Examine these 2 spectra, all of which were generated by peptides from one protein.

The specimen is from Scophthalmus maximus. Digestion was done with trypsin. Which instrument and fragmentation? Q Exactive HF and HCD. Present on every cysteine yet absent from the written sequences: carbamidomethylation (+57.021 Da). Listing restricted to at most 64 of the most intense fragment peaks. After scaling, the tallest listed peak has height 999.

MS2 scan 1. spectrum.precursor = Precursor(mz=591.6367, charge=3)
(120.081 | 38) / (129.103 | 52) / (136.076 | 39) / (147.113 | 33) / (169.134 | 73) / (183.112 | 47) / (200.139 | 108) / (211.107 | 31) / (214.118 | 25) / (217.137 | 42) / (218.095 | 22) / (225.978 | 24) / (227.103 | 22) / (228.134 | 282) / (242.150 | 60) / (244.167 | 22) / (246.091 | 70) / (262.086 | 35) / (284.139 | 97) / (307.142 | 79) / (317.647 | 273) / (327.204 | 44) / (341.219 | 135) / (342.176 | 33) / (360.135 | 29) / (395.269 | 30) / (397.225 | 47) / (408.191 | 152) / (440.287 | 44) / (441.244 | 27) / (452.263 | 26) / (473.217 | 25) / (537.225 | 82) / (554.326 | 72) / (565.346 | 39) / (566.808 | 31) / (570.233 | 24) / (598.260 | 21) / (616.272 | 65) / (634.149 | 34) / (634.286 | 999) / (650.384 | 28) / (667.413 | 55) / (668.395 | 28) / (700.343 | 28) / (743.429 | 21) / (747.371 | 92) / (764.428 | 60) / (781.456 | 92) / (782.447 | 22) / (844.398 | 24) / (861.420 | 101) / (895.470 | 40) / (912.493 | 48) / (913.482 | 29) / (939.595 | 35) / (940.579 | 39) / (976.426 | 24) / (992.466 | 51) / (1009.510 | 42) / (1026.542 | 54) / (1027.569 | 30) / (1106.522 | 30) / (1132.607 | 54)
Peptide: INLVNLNMNIPETCK - almost certain, 99%
Peak labels: 129.103 -> y1-H2O | 147.113 -> y1 | 200.139 -> a2 | 211.107 -> b2-NH3 | 214.118 -> int(VN) | 218.095 -> int(NM-CO) | 227.103 -> int(PE) | 228.134 -> b2 | 246.091 -> int(NM) | 262.086 -> int(TC) | 307.142 -> y2 | 317.647 -> y5++ | 327.204 -> int(NLV) | 341.219 -> b3 | 342.176 -> int(NLN) | 360.135 -> int(NMN) | 408.191 -> y3 | 440.287 -> b4 | 441.244 -> int(NLVN) | 473.217 -> int(NLNM) | 554.326 -> b5 | 616.272 -> y5-H2O | 634.286 -> y5 | 650.384 -> b6-NH3 | 667.413 -> b6 | 747.371 -> y6 | 764.428 -> b7-NH3 | 781.456 -> b7 | 861.420 -> y7 | 895.470 -> b8-NH3 | 912.493 -> b8 | 1009.510 -> b9-NH3 | 1026.542 -> b9

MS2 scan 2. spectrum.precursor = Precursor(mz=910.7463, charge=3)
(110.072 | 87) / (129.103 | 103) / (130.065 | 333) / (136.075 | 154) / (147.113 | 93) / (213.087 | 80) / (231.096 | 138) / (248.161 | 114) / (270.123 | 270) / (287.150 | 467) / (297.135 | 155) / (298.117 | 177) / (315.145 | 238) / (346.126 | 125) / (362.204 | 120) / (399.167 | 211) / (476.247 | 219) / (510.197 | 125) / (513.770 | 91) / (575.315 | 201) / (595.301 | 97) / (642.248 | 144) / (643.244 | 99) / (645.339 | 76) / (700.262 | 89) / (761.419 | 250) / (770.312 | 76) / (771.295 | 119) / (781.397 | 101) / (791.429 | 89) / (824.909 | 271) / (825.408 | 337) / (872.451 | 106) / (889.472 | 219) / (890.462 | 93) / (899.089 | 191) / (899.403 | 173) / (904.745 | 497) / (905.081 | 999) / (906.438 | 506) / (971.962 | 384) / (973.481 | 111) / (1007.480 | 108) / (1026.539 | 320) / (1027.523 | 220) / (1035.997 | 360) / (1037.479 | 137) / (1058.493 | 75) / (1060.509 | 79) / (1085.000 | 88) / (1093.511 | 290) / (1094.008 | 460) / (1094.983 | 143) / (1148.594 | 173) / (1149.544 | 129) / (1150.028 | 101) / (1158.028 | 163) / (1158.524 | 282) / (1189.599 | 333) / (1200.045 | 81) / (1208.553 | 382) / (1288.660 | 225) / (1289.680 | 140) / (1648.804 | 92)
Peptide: QWTEDGAMYSCIVYHQSVVNNTK - almost certain, 99%
Peak labels: 110.072 -> Imm-H | 129.103 -> y1-H2O | 136.075 -> Imm-Y | 147.113 -> y1 | 213.087 -> int(TE-H2O) | 231.096 -> int(TE) | 248.161 -> y2 | 287.150 -> a2 | 297.135 -> b2-H2O | 298.117 -> b2-NH3 | 315.145 -> b2 | 346.126 -> int(TED) | 362.204 -> y3 | 399.167 -> b3-NH3 | 476.247 -> y4 | 513.770 -> y9++ | 575.315 -> y5 | 595.301 -> y10++ | 642.248 -> b5-H2O | 643.244 -> b5-NH3 | 700.262 -> b6-NH3 | 761.419 -> y7 | 770.312 -> b7-H2O | 771.295 -> b7-NH3 | 781.397 -> y13++ | 824.909 -> y14++ | 825.408 -> y14++ isotope | 872.451 -> y8-NH3 | 889.472 -> y8 | 904.745 -> parent-H2O+++ | 905.081 -> parent-NH3+++ | 906.438 -> y15++ | 971.962 -> y16++ | 1007.480 -> y17++ | 1026.539 -> y9 | 1035.997 -> y18++ | 1085.000 -> y19-NH3++ | 1093.511 -> y19++ | 1094.008 -> y19++ isotope | 1158.028 -> y20++ | 1158.524 -> y20++ isotope | 1189.599 -> y10 | 1200.045 -> y21-NH3++ | 1208.553 -> y21++ | 1288.660 -> y11 | 1648.804 -> y14

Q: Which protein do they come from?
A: Ig-like domain-containing protein (A0A8D3AFN8).

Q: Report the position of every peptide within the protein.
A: QWTEDGAMYSCIVYHQSVVNNTK (531-553), INLVNLNMNIPETCK (567-581).

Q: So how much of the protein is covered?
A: 38/583 residues (7%).